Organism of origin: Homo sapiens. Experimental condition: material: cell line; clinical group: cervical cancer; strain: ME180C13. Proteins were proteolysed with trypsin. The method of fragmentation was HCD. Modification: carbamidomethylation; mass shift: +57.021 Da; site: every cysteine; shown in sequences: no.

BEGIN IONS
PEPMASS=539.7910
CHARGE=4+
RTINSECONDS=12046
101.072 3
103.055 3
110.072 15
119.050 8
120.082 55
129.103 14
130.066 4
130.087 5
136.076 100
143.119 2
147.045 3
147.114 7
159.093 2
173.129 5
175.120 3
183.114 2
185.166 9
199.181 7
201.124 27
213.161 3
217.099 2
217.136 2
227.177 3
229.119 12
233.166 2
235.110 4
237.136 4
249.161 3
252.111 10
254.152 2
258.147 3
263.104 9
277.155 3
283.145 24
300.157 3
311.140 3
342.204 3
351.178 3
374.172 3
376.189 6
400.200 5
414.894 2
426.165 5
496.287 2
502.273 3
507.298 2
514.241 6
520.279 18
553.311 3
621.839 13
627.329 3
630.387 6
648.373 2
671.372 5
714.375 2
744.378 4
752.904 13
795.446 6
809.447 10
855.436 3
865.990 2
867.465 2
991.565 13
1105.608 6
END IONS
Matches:
* YFDLIYVHNPVFKPFEK (almost certain, 99%)
Modifications: none
Monoisotopic mass: 2155.1142 Da
Matched intensity: 85%
Backbone bonds with an ion: 13 of 16
Protein match: Hepatocyte growth factor receptor (MET, P08581)
Order not fixed by the main ion series: Y1-F2, P10-V11, F15-E16
Peak assignments:
- 147.114: y_1
- 520.279: y_4
- 648.373: y_5
- 795.446: y_6
- 991.565: y_8
- 496.287: y_8^2
- 1105.608: y_9
- 553.311: y_9^2
- 621.839: y_10^2
- 414.894: y_10^3
- 671.372: y_11^2
- 752.904: y_12^2
- 502.273: y_12^3
- 809.447: y_13^2
- 865.990: y_14^2
- 311.140: b_2
- 426.165: b_3
- 867.465: b_14^2
- 129.103: y_1-H2O
- 130.087: y_1-NH3
- 258.147: y_2-H2O
- 283.145: a_2
- 199.181: int LI-CO
- 201.124: int DL-CO
- 227.177: int LI
- 229.119: int DL
- 235.110: int FD-CO
- 237.136: int VH
- 249.161: int IY-CO
- 252.111: int HN
- 263.104: int FD
- 277.155: int IY
- 342.204: int DLI
- 351.178: int VHN
- 374.172: int PFE
- 376.189: int FDL
- 400.200: int YVH
- 514.241: int YVHN
- 110.072: imm(H)
- 120.082: imm(F)
- 136.076: imm(Y)